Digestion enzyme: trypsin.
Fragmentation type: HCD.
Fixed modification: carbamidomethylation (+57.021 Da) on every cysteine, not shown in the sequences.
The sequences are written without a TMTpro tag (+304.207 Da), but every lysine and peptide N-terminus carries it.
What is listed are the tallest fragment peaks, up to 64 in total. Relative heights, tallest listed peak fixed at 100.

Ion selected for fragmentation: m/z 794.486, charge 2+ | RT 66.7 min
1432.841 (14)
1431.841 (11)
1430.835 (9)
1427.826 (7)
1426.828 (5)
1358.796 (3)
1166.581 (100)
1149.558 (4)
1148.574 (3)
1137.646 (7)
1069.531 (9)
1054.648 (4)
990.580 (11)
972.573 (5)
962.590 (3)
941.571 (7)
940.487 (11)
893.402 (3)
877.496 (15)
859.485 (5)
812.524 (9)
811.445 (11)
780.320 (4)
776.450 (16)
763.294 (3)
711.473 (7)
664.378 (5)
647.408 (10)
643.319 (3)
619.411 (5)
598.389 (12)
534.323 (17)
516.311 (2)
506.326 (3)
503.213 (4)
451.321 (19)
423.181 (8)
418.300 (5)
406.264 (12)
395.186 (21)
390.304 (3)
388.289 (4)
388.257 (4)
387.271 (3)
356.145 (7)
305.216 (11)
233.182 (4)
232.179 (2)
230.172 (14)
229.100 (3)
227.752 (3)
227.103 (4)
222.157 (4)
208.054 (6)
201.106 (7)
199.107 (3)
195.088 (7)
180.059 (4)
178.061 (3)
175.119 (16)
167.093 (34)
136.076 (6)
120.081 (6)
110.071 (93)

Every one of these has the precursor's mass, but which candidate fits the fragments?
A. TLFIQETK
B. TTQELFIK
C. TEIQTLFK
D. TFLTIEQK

Answer: C, TEIQTLFK. Matched b and y ions stand at 3 for A, 5 for B, 9 for C and 3 for D.

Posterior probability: 0.98
What each peak is: 120.081 [imm. F], 305.216 [tag ion], 406.264 [b(1)], 451.321 [y(1)], 598.389 [y(2)], 711.473 [y(3)], 776.450 [b(4)], 812.524 [y(4)], 859.485 [b(5)-H2O], 877.496 [b(5)], 962.590 [a(6)], 972.573 [b(6)-H2O], 990.580 [b(6)], 1137.646 [b(7)]